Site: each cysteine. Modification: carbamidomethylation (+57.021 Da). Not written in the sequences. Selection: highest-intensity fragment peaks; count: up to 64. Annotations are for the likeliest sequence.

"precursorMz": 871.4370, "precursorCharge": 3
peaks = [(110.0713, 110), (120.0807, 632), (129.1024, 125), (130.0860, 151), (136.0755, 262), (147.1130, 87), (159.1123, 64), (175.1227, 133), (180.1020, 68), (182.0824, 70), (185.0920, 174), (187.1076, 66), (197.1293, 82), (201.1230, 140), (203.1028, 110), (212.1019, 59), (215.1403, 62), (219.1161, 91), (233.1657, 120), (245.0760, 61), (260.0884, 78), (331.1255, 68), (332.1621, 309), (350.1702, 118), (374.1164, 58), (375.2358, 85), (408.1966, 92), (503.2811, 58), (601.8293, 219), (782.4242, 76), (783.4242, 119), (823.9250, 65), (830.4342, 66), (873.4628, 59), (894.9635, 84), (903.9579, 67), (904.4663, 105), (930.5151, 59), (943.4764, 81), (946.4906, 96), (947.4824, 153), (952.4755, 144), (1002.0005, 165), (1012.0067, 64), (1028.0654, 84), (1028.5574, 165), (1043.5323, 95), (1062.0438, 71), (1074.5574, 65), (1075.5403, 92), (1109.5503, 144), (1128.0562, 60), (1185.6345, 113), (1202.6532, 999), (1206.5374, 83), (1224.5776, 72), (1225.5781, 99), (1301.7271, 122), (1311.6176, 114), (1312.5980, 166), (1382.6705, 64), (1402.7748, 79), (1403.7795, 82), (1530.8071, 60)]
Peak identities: 120.08 -> imm(F) | 129.10 -> y1-H2O | 130.09 -> y1-NH3 | 147.11 -> y1 | 185.09 -> b2-H2O | 197.13 -> int. VP | 201.12 -> int. TV | 203.10 -> b2 | 245.08 -> int. DE | 332.16 -> b3-H2O | 350.17 -> b3 | 374.12 -> int. DEE | 408.20 -> int. FLM(ox) | 503.28 -> y4 | 601.83 -> y10²⁺ | 830.43 -> y14²⁺ | 894.96 -> y15²⁺ | 943.48 -> y16-H2O²⁺ | 952.48 -> y16²⁺ | 1002.00 -> y17²⁺ | 1043.53 -> y18-CH4SO²⁺ | 1075.54 -> y18²⁺ | 1185.63 -> y10-NH3 | 1202.65 -> y10 | 1224.58 -> b21-H2O²⁺ | 1301.73 -> y11 | 1402.77 -> y12 | 1403.78 -> y12+i | 1530.81 -> y13
Peptide matches:
- TTFLM(ox)VDEEQTVPFALRDENLK: 99%
Calculated monoisotopic mass: 2611.2840 Da
Error: +2.0 ppm
Cleavages seen: 13 of 21
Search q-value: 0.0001
Residues whose order the peaks leave open: P13-D18, E19-L21

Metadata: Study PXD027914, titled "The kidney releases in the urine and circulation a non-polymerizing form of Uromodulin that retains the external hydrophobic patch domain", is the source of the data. The material is from Homo sapiens. Recorded for this sample: material: urine; method: Orbitrap Exploris 480, FAIMS 3 compensation voltages, 180 min gradient. Cleavage enzyme: trypsin. Which fragmentation method? HCD.